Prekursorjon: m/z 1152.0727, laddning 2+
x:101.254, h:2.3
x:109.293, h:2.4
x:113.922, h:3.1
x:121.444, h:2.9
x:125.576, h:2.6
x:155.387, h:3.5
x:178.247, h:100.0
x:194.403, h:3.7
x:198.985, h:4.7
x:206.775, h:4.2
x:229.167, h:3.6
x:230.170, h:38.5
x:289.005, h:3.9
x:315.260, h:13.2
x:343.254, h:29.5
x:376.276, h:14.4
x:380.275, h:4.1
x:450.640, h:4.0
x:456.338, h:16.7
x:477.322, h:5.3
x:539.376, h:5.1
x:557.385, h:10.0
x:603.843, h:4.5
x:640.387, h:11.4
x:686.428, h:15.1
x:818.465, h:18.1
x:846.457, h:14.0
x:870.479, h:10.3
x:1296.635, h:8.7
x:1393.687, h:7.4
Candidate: [TMT6plex]-LLTEC[Carbamidomethyl]PPM[Oxidation]MDTEYTK[TMT6plex] [low, 50%]; or [TMT6plex]-LLTEC[Carbamidomethyl]PPMM[Oxidation]DTEYTK[TMT6plex] [low, 50%]
Positional isomers that this scan does not fully resolve.
From protein: Exportin-2 (CSE1L, P55060) | Protein positions: 849-863 | Organism: Homo sapiens | Neutral mass: 2302.131 Da
Peak annotations, taking the likeliest candidate: {"376.28": "y1", "477.32": "y2", "640.39": "y3", "870.48": "y5", "343.25": "b1", "456.34": "b2", "557.39": "b3", "686.43": "b4", "846.46": "b5", "1296.64": "y9-CH4SO", "1393.69": "y10-CH4SO", "539.38": "b3-H2O", "315.26": "a1", "818.47": "a5", "230.17": "tag ion"}

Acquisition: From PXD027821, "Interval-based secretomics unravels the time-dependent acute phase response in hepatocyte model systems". Organism(s): Homo sapiens. Experimental condition: material: secretome (cell culture supernatant). Protease for the digest: trypsin. The experiment used Q Exactive as its mass spectrometer.